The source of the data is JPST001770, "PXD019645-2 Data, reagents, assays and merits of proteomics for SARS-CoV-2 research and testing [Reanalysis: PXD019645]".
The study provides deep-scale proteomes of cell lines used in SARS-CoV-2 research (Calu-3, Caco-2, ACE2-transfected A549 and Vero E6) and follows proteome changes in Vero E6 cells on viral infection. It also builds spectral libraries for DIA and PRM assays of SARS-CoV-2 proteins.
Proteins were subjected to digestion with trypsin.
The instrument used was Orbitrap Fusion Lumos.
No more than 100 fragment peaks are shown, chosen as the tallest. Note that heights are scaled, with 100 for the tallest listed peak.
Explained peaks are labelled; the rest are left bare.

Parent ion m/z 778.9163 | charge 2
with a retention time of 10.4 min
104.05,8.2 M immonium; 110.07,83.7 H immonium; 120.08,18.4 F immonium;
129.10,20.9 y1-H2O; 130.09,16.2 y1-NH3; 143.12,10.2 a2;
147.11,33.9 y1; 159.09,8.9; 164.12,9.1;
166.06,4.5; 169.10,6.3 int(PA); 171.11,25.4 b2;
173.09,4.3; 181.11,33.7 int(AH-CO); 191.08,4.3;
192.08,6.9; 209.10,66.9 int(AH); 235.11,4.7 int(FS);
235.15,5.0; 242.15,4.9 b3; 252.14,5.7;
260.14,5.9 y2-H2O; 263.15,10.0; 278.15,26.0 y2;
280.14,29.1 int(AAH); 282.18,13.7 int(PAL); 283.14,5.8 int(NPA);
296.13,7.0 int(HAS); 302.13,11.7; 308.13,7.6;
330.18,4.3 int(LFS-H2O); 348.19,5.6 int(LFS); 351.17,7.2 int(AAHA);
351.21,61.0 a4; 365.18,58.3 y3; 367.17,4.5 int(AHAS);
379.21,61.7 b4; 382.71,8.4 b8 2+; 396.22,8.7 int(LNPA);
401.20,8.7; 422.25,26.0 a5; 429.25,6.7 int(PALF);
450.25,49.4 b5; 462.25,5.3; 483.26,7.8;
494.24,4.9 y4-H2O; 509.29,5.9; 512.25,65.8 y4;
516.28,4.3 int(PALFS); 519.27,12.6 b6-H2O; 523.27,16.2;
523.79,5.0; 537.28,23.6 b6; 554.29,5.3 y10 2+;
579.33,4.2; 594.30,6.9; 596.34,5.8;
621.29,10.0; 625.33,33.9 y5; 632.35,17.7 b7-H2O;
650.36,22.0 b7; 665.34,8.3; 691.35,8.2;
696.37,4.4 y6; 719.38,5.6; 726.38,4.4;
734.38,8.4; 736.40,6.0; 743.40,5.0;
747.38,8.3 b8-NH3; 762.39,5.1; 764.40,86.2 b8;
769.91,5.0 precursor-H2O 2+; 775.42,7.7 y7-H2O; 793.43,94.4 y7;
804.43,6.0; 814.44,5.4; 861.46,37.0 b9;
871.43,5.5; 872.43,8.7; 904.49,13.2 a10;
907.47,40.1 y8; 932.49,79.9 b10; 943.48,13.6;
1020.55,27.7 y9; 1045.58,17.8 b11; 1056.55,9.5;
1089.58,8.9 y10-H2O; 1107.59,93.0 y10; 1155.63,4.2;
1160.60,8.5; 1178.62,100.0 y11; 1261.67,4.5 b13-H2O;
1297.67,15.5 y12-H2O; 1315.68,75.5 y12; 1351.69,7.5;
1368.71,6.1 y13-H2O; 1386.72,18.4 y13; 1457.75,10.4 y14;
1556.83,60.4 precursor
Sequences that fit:
1. VAAHASLNPALFSMK (prob. 99%)
PTMs: none; Chemical formula: C70H113N19O19S; Mass error: -0.0 ppm; Share of listed intensity explained: 86%; Bonds covered: 14 of 14; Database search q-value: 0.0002; Residues whose order the peaks leave open: none